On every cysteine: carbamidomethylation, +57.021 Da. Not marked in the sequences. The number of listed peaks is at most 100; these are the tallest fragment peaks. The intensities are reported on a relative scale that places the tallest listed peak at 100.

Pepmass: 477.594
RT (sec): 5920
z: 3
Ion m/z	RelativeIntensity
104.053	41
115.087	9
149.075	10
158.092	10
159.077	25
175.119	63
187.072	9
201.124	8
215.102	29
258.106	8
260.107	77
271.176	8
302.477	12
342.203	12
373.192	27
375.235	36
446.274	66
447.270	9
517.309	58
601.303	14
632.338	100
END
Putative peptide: MQILDVVDAASLR
Reliability: near certain
Calculated monoisotopic mass: 1429.7599 Da
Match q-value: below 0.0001
Precursor neutral mass: 1429.760 Da
Peak labels:
m/z 104.053: Imm-M
m/z 158.092: y1-NH3
m/z 159.077: internal AS
m/z 175.119: y1
m/z 187.072: internal DA
m/z 201.124: internal SL
m/z 215.102: internal DV
m/z 260.107: b2
m/z 271.176: y2-NH3
m/z 342.203: internal ILD
m/z 373.192: b3
m/z 375.235: y3
m/z 446.274: y4
m/z 517.309: y5
m/z 601.303: b5
m/z 632.338: y6

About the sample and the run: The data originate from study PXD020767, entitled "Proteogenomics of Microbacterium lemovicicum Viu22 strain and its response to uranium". Species sampled: Microbacterium sp. LEw-1055. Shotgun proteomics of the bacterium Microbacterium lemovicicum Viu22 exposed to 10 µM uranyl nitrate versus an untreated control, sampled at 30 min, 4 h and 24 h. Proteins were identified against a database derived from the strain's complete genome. Experimental condition: strain: Viu22. The digest was prepared with trypsin. Run on Q Exactive HF.